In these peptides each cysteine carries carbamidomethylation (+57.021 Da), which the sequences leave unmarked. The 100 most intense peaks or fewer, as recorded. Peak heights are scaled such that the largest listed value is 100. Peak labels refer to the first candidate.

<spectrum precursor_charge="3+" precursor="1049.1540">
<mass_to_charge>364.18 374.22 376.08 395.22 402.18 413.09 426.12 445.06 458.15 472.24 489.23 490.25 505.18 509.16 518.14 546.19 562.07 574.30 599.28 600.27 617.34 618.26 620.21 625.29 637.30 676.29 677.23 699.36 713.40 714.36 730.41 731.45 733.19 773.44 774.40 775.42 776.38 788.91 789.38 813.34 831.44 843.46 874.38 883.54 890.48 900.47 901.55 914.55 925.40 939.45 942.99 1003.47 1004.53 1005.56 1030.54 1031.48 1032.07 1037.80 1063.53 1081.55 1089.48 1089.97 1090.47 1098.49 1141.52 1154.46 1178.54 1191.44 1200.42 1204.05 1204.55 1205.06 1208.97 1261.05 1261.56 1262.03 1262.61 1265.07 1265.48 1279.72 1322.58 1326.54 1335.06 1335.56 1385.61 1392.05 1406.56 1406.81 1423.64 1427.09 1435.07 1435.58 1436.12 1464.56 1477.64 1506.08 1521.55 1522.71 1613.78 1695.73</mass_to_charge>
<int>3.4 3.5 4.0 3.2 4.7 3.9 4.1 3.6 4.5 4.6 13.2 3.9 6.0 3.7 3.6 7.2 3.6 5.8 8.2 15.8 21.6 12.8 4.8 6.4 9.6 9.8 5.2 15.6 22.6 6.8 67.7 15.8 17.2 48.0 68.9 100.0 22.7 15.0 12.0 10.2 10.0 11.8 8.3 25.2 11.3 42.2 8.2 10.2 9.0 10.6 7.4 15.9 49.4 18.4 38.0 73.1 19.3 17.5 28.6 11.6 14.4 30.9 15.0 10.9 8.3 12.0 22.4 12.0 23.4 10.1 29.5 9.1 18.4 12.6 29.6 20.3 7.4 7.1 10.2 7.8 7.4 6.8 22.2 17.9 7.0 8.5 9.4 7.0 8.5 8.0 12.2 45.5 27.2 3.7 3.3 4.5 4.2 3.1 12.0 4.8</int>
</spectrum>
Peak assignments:
  364.18 b3
  376.08 y3
  472.24 y4-17
  489.23 y4
  490.25 y4 iso1
  599.28 y5-18
  600.27 y5-17
  617.34 y5
  625.29 b5
  730.41 y6
  731.45 y6 iso1
  813.34 b14^2+
  843.46 y7
  890.48 b16^2+
  900.47 y8
  901.55 y8 iso1
  1003.47 y18^2+
  1063.53 y9
  1089.97 y20^2+
  1178.54 y10
  1204.55 y22^2+
  1208.97 b22^2+
  1261.05 y23^2+
  1265.48 b23^2+
  1279.72 y11
  1335.06 y24^2+
  1385.61 b25^2+
  1392.05 y25^2+
  1423.64 y13
  1435.58 y26^2+
Sequences that fit:
1) FESNFNTQATNRNTD(-h2o)GSTDYGILQINSR (0.50)
2) FESNFNTQATNRNT(-h2o)DGSTDYGILQINSR (0.25)

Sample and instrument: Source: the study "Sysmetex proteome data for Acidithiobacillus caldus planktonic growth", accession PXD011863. The sample material stems from Acidithiobacillus caldus. Peptides were generated by digestion with trypsin. Source instrument: LTQ Orbitrap Elite. The fragment scans are low resolution (about ±0.5 m/z).